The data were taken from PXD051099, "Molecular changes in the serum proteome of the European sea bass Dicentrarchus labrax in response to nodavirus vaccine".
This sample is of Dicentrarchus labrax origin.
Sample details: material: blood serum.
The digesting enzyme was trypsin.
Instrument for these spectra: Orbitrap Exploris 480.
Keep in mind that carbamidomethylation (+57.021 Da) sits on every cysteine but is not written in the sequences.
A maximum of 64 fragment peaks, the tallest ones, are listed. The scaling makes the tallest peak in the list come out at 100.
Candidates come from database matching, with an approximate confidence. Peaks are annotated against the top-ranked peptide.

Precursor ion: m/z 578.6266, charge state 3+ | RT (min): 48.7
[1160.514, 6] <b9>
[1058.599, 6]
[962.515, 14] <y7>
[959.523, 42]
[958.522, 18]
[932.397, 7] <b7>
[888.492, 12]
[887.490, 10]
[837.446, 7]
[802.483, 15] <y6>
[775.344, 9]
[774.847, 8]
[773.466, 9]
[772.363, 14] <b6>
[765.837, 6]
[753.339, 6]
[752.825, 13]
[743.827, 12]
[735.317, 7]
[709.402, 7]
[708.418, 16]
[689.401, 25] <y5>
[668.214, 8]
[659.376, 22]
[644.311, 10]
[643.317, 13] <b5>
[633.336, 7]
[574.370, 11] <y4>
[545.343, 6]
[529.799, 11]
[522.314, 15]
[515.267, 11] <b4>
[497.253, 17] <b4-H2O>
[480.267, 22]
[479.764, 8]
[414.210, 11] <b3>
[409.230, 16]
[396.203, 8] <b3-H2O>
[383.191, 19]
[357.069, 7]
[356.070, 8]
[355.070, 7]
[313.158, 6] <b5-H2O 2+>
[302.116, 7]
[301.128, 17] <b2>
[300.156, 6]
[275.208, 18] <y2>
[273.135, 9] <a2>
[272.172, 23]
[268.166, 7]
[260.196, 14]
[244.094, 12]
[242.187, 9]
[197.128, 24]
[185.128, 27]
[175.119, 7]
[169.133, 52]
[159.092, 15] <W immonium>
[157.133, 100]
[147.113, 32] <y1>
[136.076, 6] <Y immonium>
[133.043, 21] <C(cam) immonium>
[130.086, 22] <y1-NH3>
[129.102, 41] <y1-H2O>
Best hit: HYLTQECIDWLKK
Confidence: 99%
Close rivals: nothing close
Modifications: only the fixed ones
Formula: C79H120N20O22S
Monoisotopic mass: 1732.8607 Da
Precursor mass error: -1.6 ppm
Intensity explained: 35%
Bonds covered: 10 of 12
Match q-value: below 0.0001
Order taken from the database: H1-Y2, W10-L11